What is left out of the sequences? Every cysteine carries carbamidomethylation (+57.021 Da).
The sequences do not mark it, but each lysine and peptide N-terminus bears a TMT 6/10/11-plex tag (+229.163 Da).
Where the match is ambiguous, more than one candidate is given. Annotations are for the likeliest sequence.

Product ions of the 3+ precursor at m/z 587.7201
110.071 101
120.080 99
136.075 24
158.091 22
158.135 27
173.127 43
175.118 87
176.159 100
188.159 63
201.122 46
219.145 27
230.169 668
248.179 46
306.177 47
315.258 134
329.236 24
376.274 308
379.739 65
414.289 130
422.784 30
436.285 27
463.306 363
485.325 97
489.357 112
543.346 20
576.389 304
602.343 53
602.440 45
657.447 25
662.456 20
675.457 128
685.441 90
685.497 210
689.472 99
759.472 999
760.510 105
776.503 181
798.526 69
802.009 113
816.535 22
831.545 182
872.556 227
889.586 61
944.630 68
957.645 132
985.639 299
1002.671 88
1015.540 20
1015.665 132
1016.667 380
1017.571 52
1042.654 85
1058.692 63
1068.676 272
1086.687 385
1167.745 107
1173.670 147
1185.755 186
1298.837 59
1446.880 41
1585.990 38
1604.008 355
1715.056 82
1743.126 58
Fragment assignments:
* 173.127 = int. TV-CO
* 201.122 = int. TV
* 230.169 = cleaved tag
* 376.274 = y1
* 463.306 = y2
* 576.389 = y3
* 657.447 = y4-H2O
* 675.457 = y4
* 759.472 = b3
* 776.503 = y5
* 872.556 = b4
* 889.586 = y6
* 957.645 = a5
* 985.639 = b5
* 1002.671 = y7
* 1058.692 = a6
* 1068.676 = b6-H2O
* 1086.687 = b6
* 1167.745 = b7-H2O
* 1185.755 = b7
* 1298.837 = b8
Matches:
#1 KGDILTVISK | 99%
Formula: C72[13C]12H148N15[15N]3O21
Theoretical neutral mass: 1760.1380 Da
Matched intensity: 57%
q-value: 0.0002
From protein: Crk-like protein (NEMVEDRAFT_v1g233027, A7SCW1)
Residues: 123-132
Protein's organism: Nematostella vectensis
Observed mass: 1760.138 Da
Stretches of unproven order: K1-D3

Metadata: Sample from Nematostella vectensis. Recorded for this sample: material: decellularized mesoglea (extracellular matrix). Cleavage enzyme: trypsin. What were the spectra measured on? Q Exactive.